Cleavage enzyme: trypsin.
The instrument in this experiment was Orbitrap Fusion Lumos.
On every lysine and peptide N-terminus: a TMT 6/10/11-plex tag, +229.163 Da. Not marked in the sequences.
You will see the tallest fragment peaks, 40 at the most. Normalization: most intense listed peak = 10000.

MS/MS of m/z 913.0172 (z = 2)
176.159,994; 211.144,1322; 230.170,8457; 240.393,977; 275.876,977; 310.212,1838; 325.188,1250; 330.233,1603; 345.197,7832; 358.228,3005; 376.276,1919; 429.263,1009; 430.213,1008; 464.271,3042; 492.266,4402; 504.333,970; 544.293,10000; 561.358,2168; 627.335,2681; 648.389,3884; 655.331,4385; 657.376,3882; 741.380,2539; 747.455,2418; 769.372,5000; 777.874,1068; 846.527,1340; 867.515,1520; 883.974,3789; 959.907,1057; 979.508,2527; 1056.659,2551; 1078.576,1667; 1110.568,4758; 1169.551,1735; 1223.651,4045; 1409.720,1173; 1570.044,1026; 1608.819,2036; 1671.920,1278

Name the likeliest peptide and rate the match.
1) DFYNPLVVSGQK [firm]

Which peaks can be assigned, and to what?
230.170 tag ion | 345.197 b1 | 769.372 b4 | 492.266 b2 | 655.331 b3 | 648.389 y4 | 464.271 a2 | 627.335 a3 | 1056.659 y8 | 741.380 a4 | 979.508 b6 | 747.455 y5 | 561.358 y3 | 376.276 y1 | 310.212 int(PLV) | 1078.576 b7 | 846.527 y6 | 211.144 int(PL) | 325.188 int(NPL) | 504.333 y2

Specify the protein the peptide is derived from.
Claudin-4 (CLDN4, A0A8C0N7E5), residues 146 to 157; it is shared, with other genes numbering 1.